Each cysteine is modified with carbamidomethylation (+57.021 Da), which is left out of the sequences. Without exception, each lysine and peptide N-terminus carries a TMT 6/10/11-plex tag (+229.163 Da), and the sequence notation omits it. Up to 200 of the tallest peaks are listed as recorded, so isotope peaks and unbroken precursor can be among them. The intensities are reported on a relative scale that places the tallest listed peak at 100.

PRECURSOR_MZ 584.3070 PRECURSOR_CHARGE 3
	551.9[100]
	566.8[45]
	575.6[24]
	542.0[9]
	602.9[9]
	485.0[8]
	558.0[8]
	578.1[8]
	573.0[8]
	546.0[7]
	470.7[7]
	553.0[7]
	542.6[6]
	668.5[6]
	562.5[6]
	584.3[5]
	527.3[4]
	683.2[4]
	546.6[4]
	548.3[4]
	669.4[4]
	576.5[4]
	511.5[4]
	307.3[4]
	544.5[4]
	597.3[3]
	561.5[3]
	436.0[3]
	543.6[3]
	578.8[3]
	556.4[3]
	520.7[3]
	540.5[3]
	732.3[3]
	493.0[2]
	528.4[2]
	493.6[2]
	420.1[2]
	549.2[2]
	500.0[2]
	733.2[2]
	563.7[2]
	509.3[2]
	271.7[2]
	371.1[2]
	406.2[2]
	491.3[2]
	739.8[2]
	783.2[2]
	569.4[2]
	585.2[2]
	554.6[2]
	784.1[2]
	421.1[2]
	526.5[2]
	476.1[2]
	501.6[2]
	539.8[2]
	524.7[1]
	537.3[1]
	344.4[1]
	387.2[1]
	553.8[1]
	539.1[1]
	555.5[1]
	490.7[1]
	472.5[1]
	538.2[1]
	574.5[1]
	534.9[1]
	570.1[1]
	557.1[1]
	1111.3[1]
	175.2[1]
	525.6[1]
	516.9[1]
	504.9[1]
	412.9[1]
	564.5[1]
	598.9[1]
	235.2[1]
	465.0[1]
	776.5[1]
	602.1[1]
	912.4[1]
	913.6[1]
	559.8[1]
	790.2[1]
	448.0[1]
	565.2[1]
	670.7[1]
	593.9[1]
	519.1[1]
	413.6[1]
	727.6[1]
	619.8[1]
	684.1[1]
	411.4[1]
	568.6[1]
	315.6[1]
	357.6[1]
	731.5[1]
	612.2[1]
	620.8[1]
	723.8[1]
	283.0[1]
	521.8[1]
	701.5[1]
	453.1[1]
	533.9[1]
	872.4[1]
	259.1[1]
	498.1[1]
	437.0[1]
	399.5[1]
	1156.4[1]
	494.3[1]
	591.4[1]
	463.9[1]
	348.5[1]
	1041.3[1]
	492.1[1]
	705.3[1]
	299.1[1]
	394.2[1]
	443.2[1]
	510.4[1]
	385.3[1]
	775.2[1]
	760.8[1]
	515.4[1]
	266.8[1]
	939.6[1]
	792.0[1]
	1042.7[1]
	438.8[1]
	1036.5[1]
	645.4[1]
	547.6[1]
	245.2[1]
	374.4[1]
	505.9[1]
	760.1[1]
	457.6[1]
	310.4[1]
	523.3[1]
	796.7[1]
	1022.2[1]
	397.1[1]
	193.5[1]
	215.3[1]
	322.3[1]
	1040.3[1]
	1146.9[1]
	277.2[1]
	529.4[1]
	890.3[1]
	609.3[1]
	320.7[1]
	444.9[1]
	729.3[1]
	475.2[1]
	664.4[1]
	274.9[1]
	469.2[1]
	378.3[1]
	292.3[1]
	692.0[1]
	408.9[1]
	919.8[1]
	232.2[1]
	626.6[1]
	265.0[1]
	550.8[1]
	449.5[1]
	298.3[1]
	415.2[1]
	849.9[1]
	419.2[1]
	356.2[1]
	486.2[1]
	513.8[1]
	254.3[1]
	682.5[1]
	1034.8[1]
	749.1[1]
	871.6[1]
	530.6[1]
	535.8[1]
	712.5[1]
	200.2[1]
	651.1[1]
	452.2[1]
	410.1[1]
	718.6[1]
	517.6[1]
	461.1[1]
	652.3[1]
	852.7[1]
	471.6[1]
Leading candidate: RSS(ph)AQEDAPIVIR
Confidence: more likely than not, 65%
Lower-ranked matches: RS(ph)SAQEDAPIVIR (less likely, 35%)
Too few site-determining ions to place the modification firmly.
From protein: Bromodomain-containing factor 1 (BDF1, P35817) | Taxon: Saccharomyces cerevisiae
Peak identities (best match): {"271.7": "b3-H3PO4²⁺", "307.3": "b4-H3PO4²⁺", "436.0": "b6-H3PO4²⁺", "485.0": "b6²⁺", "520.7": "y9²⁺", "542.0": "b7²⁺", "551.9": "precursor-H3PO4³⁺", "556.4": "y10²⁺", "597.3": "y5", "668.5": "y6", "732.3": "b11²⁺"}

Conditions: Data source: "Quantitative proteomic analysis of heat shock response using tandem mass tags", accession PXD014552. organism=Saccharomyces cerevisiae. Reduction (TCEP), alkylation (iodoacetamide), chloroform-methanol cleanup, trypsin digestion, Sep-Pak desalting, TMT 2-plex labelling, basic-pH C18 fractionation into super-fractions, nano-LC C18 on Orbitrap Fusion/Lumos with CID MS2 ion trap and SPS-HCD MS3 (multinotch). The fragment scans are low resolution (about ±0.5 m/z).